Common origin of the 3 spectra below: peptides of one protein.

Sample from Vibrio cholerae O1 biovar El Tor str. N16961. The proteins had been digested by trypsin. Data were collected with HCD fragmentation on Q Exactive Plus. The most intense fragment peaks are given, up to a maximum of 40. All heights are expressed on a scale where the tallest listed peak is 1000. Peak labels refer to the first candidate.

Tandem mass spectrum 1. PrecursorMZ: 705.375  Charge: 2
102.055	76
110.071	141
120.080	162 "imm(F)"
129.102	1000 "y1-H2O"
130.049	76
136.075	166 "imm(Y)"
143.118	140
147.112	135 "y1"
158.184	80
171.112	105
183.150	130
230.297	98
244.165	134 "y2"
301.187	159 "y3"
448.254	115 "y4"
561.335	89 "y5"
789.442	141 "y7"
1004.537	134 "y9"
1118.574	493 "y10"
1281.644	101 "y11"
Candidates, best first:
  KYNSQDILFGPK (very strong)

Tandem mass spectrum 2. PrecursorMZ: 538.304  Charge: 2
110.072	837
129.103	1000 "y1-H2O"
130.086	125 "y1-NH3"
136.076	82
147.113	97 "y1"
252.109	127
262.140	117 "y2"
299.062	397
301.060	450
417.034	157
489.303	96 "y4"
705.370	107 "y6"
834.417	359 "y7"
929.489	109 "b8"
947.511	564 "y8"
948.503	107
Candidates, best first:
  KLESEKVDK (very strong)

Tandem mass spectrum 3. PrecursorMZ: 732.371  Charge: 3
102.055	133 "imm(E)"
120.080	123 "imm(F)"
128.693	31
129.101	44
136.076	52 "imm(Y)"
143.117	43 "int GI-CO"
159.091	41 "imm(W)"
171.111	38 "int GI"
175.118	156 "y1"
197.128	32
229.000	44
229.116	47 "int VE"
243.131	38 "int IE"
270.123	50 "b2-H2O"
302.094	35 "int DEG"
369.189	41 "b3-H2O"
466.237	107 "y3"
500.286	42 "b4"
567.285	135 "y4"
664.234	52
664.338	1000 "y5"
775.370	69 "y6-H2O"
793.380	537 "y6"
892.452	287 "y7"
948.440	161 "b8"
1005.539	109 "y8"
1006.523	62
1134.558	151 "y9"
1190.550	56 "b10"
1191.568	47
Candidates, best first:
  WTVLFDEGIELVEPTYQR (very strong)

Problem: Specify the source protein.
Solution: Acyl protein synthase/acyl-CoA reductase RfbN (VC_0251, Q9KV99).

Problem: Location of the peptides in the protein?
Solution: KLESEKVDK (240-248), KYNSQDILFGPK (613-624), WTVLFDEGIELVEPTYQR (728-745).

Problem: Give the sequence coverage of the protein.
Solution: 5%, that is 39 of 825 residues.